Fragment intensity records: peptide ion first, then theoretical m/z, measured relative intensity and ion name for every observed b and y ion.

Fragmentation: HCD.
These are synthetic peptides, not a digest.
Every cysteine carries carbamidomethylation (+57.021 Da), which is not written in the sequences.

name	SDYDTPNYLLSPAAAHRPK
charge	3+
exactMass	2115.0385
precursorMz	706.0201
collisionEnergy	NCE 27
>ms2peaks
767.928|10000 y14^2
875.965|3201 y16^2
818.452|2900 y15^2
957.497|1899 y17^2
203.066|1500 b2
847.490|1500 y8
934.522|1400 y9
582.204|1200 b5
1047.606|800 y10
424.248|700 y8^2
481.157|700 b4
467.764|600 y9^2
366.130|500 b3
580.849|500 y11^2
662.380|400 y12^2
719.402|400 y13^2
244.166|300 y2
524.307|300 y10^2
537.326|300 y4
608.363|300 y5
1160.690|300 y11
400.267|200 y3
679.400|200 y6
340.204|100 y6^2
750.437|100 y7
1015.010|100 y18^2
1323.753|100 y12

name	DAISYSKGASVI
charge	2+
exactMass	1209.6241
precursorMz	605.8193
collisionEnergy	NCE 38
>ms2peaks
187.071|10000 b2
132.102|5698 y1
300.155|3799 b3
911.483|3601 y9
661.388|3101 y7
574.356|2900 y6
387.187|2000 b4
231.170|1899 y2
824.451|1300 y8
822.399|800 b8
980.468|700 b10
550.251|300 b5
637.283|300 b6
446.261|200 y5
765.378|200 b7
1024.567|200 y10

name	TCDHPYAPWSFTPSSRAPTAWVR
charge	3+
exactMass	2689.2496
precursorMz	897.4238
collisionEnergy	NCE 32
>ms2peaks
1089.050|10000 y19^2
514.171|4429 b4
923.473|3999 y16^2
175.119|1428 y1
845.325|1428 b7
958.992|1285 y17^2
1040.524|1143 y18^2
377.113|1000 b3
614.333|571 y11^2
774.288|571 b6
729.404|428 y6
781.907|428 y14^2
800.441|428 y7
262.086|286 b2
611.224|286 b5
874.947|286 y15^2
1215.093|286 y21^2
1157.579|143 y20^2

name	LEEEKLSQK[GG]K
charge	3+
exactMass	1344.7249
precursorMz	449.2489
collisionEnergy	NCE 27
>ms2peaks
616.828|10000 y9^2
552.306|7998 y8^2
243.134|2500 b2
604.341|1899 y4
487.785|1400 y7^2
717.425|1400 y5
423.264|700 y6^2
389.251|600 y2
147.113|400 y1
845.520|400 y6
302.674|300 y4^2
517.309|300 y3
629.314|200 b5
974.563|200 y7
372.177|100 b3

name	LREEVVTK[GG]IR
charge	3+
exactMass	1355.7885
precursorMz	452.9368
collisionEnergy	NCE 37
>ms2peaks
528.278|10000 b4
631.389|7798 y4
627.346|5498 b5
530.341|2500 y3
288.203|2100 y2
175.119|1801 y1
730.457|1500 y5
399.235|800 b3
726.414|600 b6
270.192|500 b2
264.642|300 b4^2
316.198|200 y4^2
827.462|200 b7